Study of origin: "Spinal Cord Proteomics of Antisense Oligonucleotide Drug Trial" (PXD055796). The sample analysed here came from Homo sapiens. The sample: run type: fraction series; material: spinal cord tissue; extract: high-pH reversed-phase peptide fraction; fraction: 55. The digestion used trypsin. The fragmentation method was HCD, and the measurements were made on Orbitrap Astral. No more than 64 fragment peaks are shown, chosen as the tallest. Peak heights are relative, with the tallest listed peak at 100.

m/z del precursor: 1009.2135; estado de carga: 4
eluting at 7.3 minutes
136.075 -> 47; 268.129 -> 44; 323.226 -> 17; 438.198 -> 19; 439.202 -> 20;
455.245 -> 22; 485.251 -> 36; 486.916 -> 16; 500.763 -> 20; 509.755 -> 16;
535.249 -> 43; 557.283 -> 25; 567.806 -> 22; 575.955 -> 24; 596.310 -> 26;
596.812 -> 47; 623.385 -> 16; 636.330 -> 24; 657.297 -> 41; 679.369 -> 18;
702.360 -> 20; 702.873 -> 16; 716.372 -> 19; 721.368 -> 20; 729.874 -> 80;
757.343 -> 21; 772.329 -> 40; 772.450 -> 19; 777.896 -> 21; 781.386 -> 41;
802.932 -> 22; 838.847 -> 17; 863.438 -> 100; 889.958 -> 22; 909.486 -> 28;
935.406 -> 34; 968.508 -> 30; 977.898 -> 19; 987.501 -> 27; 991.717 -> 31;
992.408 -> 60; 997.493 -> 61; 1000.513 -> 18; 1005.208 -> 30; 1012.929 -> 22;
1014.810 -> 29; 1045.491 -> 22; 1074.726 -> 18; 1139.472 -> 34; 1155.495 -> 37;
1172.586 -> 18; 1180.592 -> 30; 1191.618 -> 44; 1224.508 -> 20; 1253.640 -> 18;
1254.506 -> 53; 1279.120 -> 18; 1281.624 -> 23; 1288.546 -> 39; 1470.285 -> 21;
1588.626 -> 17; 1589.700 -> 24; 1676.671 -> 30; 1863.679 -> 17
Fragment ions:
136.075  Imm-Y
268.129  internal GPP[Oxidation]
438.198  internal P[Oxidation]GPP[Oxidation]G
455.245  b6^2+
485.251  y3
535.249  internal PP[Oxidation]GPP[Oxidation]G
567.806  b9^2+
596.310  b10^2+
636.330  b11-NH3^2+
657.297  y5
721.368  b13-NH3^2+
729.874  b13^2+
772.329  y6
863.438  b16^2+
909.486  b6
935.406  y7
992.408  y8
1139.472  y9
1191.618  b10
1254.506  y10
1288.546  y25^2+
1588.626  y14
Possible sequences:
- [TMTpro]-GPQGHQGPAGPP[Oxidation]GPP[Oxidation]GP[Oxidation]P[Oxidation]GPPGVSGGGYDFGYDGDFYR - 0.20
- [TMTpro]-GPQGHQGPAGP[Oxidation]PGPP[Oxidation]GPP[Oxidation]GPP[Oxidation]GVSGGGYDFGYDGDFYR - 0.15
The peaks do not settle the modification site.
Neutral mass: 4032.825 Da